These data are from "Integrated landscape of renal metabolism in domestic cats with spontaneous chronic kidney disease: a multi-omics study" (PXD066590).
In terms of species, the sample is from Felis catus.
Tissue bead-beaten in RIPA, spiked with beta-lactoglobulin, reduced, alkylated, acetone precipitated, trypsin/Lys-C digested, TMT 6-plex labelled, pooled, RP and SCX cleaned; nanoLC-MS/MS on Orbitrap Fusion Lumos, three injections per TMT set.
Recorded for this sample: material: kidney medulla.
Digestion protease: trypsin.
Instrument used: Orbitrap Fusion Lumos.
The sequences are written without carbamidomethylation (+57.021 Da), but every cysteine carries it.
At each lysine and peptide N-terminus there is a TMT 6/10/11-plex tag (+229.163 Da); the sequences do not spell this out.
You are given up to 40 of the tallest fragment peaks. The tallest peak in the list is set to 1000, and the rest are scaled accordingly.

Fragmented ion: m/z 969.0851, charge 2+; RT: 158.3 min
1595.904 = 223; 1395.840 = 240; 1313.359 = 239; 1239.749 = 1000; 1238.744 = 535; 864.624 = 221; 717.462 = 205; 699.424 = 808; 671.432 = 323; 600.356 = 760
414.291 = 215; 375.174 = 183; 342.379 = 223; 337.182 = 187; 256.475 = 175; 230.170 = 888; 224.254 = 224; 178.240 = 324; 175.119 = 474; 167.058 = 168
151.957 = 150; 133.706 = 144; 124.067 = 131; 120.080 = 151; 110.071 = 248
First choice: IAEGVPQLLIVLTADR
Est. probability: 90%
Intensity explained: 47%; Bond coverage: 4 of 15; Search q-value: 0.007; Measured neutral mass: 1936.156 Da; Order not fixed by the main ion series: I1-A2, E3-G4, P6-D15
What each peak is:
* 175.119 = y_1 +R
* 1238.744 = y_11
* 414.291 = b_2 +IA
* 600.356 = b_4 +EG
* 699.424 = b_5 +V
* 671.432 = a_5
* 230.170 = cleaved tag